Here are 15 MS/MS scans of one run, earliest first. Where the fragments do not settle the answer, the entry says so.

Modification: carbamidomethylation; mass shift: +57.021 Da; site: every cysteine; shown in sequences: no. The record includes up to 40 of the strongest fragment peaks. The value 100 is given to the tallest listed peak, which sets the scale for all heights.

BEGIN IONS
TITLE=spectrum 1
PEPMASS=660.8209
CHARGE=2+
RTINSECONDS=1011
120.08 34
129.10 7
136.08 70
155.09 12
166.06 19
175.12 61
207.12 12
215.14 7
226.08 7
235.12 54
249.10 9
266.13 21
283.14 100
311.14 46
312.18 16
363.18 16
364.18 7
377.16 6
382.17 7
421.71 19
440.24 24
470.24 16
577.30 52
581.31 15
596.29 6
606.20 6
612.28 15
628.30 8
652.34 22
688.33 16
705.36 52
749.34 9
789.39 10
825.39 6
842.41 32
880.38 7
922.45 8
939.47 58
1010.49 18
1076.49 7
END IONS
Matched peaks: none made
Peptide candidates: no reliable match

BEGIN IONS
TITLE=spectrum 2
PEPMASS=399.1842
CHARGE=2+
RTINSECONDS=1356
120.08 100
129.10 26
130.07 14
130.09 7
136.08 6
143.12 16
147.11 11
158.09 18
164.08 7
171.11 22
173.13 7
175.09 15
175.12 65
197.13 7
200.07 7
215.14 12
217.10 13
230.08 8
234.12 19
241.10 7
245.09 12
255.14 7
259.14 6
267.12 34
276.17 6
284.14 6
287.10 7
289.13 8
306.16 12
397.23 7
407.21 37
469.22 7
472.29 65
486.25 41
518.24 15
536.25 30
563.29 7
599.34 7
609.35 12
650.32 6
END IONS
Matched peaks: none made
Peptide candidates: unassigned

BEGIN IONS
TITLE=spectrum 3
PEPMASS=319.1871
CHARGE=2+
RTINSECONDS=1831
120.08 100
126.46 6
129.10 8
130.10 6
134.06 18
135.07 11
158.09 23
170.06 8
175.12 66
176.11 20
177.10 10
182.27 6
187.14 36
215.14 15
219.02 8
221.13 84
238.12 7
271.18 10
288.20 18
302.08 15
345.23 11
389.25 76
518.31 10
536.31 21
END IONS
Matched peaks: none made
Peptide candidates: no reliable match

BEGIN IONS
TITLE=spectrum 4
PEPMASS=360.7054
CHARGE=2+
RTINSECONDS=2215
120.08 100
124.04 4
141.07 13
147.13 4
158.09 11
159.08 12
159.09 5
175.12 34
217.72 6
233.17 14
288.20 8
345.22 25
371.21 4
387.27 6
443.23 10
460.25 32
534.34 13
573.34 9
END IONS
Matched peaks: 573.34 [y6], 120.08 [imm(F)]
Peptide candidates:
1) FGGVNVK - about even

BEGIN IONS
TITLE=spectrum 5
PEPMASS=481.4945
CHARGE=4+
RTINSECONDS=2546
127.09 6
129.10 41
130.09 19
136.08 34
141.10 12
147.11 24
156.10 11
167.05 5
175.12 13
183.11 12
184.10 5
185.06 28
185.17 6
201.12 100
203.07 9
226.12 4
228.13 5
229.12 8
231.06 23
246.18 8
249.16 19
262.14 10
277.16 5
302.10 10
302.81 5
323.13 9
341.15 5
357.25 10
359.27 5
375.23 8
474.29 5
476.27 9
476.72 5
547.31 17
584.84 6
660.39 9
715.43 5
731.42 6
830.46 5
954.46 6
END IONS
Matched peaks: none made
Peptide candidates: no reliable match
Part of the spectrum fits: DDALATLDK (2+), giving 147.11 [y1], 231.06 [b2], 262.14 [y2], 302.10 [b3], 375.23 [y3], 476.27 [y4], 547.31 [y5], 660.39 [y6]

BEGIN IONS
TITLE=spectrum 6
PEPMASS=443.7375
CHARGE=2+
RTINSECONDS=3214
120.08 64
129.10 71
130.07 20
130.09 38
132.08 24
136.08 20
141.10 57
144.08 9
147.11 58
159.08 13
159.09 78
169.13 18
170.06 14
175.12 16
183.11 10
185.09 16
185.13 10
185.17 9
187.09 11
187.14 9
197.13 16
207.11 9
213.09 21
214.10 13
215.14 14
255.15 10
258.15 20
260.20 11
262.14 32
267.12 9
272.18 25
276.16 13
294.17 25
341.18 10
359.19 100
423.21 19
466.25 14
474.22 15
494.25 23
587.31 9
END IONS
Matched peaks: 147.11 [y1 +K], 262.14 [y2 +D], 359.19 [y3 +P], 474.22 [y4 +D], 587.31 [y5 +L], 129.10 [y1-H2O], 130.09 [y1-NH3], 341.18 [y3-H2O], 272.18 [a2], 159.09 [imm(W)]
Peptide candidates:
1) IWLDPDK - highly likely
Precursor error: +0.9 ppm
Matched intensity: 45%

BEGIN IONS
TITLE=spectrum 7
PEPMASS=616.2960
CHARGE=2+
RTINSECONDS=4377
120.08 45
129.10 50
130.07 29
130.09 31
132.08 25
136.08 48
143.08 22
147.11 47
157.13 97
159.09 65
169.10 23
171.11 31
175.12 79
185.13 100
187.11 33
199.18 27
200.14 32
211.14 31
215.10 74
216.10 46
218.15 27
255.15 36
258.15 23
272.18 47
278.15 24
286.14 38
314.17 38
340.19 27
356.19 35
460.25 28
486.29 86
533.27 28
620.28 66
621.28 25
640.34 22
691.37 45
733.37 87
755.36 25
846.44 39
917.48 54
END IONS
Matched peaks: none made
Peptide candidates: none found
Part of the spectrum fits: VDVALLCSPTR (2+), giving 175.12 [y1], 215.10 [b2], 314.17 [b3], 460.25 [y4], 620.28 [y5], 733.37 [y6], 846.44 [y7], 917.48 [y8]

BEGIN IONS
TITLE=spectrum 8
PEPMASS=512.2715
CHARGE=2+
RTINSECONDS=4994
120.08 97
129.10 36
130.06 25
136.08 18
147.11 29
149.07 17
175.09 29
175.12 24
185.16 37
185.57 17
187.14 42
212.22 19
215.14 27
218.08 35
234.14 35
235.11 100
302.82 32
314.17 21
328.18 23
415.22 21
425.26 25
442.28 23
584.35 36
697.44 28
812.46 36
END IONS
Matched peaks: none made
Peptide candidates: no peptide assigned

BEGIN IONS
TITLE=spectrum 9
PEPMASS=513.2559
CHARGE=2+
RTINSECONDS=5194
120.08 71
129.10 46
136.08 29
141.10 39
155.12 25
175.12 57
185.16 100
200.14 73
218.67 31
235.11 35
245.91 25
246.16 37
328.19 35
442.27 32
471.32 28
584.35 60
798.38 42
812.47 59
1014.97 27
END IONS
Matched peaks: none made
Peptide candidates: no confident match

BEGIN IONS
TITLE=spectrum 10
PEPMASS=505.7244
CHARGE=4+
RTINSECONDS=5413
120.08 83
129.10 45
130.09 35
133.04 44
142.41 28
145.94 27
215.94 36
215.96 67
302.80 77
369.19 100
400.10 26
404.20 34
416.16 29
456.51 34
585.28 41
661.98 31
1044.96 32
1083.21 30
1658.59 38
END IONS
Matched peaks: none made
Peptide candidates: no reliable match

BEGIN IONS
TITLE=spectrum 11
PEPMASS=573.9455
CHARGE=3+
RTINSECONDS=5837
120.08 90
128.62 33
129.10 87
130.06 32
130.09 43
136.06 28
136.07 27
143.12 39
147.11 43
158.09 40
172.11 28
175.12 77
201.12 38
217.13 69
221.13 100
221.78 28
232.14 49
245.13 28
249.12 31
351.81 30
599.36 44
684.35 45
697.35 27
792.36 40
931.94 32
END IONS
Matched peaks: none made
Peptide candidates: none found

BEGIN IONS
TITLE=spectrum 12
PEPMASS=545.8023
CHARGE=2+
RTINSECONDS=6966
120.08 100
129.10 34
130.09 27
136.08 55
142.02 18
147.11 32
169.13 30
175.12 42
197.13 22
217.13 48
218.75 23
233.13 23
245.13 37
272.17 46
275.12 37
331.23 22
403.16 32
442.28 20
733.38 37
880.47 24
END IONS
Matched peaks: none made
Peptide candidates: none found

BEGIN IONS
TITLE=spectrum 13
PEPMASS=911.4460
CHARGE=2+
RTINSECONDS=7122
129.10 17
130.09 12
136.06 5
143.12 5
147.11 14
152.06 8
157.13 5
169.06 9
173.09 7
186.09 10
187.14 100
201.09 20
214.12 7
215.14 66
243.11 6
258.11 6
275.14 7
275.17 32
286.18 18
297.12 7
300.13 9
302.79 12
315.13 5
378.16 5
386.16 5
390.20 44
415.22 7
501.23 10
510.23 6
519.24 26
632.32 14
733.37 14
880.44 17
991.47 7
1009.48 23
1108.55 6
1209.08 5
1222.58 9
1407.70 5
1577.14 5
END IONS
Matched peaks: none made
Peptide candidates: not identified

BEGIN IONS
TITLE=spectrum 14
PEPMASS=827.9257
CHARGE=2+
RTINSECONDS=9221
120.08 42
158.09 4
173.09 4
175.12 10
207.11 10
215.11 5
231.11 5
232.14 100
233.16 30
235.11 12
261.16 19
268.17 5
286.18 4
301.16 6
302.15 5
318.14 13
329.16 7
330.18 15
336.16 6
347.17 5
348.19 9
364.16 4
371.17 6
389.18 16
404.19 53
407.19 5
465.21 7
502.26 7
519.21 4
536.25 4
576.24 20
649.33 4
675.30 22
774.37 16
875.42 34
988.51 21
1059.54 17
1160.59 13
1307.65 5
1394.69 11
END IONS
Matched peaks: 175.12 [y1 +R], 1307.65 [y10], 1394.69 [y11 +S], 261.16 [b2 +LF], 348.19 [b3 +S], 158.09 [y1-NH3], 330.18 [b3-H2O], 233.16 [a2], 120.08 [imm(F)]
Peptide candidates:
1) LFSVKSNM(ox)TRHYR - about even

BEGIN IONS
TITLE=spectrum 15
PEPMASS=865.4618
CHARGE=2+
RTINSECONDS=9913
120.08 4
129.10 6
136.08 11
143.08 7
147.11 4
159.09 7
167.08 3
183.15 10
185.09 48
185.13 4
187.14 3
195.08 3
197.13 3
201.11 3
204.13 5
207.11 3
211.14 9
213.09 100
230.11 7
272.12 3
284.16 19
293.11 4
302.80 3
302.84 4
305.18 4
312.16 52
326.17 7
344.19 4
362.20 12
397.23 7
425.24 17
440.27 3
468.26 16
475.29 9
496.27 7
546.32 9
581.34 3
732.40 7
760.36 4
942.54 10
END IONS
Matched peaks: none made
Peptide candidates: no confident match

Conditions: The study covers Candida albicans and Proteus mirabilis HI4320. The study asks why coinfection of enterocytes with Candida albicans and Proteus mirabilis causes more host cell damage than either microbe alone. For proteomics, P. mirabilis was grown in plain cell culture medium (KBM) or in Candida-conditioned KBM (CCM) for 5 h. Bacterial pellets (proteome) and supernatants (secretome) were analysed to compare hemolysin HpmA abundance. Pellets were bead-beaten in SDS lysis buffer; supernatants were concentrated on C4 SPE. Proteins were reduced, alkylated, acetone-precipitated and digested with trypsin/LysC. Nano-LC on a 50 cm C18 column, positive ESI, Q Exactive HF data-dependent Top15 HCD, label-free. The sample: strain: HI4320; medium: KBM cell culture medium; treatment: none (unconditioned medium); time: 5 h. Digested with trypsin. Acquisition was done on Q Exactive HF.